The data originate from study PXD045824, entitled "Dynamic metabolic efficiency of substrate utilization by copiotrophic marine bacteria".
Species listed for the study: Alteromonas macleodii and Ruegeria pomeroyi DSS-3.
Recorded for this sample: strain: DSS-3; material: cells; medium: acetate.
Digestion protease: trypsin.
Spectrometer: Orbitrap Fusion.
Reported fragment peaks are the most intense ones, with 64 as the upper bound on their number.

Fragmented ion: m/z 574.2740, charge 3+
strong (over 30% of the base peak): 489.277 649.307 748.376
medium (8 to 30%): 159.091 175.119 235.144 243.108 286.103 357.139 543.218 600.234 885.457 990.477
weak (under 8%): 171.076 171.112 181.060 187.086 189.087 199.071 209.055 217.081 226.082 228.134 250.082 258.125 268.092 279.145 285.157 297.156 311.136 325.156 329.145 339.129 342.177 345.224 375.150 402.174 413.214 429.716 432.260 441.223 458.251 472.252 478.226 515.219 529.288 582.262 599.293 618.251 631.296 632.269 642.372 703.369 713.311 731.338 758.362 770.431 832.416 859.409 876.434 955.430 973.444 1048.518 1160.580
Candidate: ESSAWGINQVC(cam)GSGLR
Assignment confidence: 99%
PTMs: carbamidomethylation on C11
Elemental formula: C71H113N23O25S
Share of listed intensity explained: 73%
Backbone bonds with an ion: 12 of 15
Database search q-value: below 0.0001
Protein match: Acetyl-CoA acetyltransferase (phbA, Q5LXA8)
Protein positions: 78-93
Organism: Ruegeria pomeroyi
Neutral mass: 1719.800 Da
Residues whose order the peaks leave open: E1-S2, S3-A4, G14-L15
Ion assignments: 175.119 -> y1; 345.224 -> y3; 432.260 -> y4; 489.277 -> y5; 649.307 -> y6; 325.156 -> y6^2; 748.376 -> y7; 876.434 -> y8; 990.477 -> y9; 1160.580 -> y11; 217.081 -> b2; 375.150 -> b4; 618.251 -> b6; 731.338 -> b7; 973.444 -> b9; 472.252 -> y5-NH3; 631.296 -> y6-H2O; 859.409 -> y8-NH3; 429.716 -> y8-H2O^2; 199.071 -> b2-H2O; 286.103 -> b3-H2O; 357.139 -> b4-H2O; 543.218 -> b5-H2O; 600.234 -> b6-H2O; 955.430 -> b9-H2O; 189.087 -> a2; 171.112 -> internal GI; 228.134 -> internal IN; 243.108 -> internal NQ; 258.125 -> internal AW; 285.157 -> internal GIN; 342.177 -> internal NQV; 402.174 -> internal SAWG; 413.214 -> internal GINQ; 159.091 -> immonium W